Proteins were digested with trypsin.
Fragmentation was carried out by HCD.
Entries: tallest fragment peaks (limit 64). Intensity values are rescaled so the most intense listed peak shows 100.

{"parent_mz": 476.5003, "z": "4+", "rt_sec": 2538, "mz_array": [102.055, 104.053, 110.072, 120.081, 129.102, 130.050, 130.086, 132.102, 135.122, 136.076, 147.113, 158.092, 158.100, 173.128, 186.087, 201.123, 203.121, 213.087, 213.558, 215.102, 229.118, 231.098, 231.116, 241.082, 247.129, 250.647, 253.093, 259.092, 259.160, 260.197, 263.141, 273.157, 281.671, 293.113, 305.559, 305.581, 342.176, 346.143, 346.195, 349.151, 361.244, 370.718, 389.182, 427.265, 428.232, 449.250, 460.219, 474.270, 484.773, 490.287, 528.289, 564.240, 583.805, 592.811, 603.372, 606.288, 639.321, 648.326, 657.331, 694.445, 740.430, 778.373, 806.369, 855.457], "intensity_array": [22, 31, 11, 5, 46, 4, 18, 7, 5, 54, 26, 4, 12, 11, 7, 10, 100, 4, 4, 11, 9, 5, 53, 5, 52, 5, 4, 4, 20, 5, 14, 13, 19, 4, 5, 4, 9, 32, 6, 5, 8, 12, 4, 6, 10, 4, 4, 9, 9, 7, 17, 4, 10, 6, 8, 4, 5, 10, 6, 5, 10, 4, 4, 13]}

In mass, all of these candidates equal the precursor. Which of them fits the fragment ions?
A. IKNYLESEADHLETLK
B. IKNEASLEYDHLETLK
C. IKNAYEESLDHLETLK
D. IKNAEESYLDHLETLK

C, namely IKNAYEESLDHLETLK.

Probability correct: 99%
Annotation:
102.055: imm E
110.072: imm H
129.102: y1-H2O
130.086: y1-NH3
136.076: imm Y
147.113: y1
260.197: y2
349.151: internal NAY
361.244: y3
370.718: y6^2
427.265: b4
428.232: y7^2
484.773: y8^2
490.287: y4
528.289: y9^2
583.805: y10-H2O^2
592.811: y10^2
603.372: y5
648.326: y11-H2O^2
657.331: y11^2
740.430: y6
855.457: y7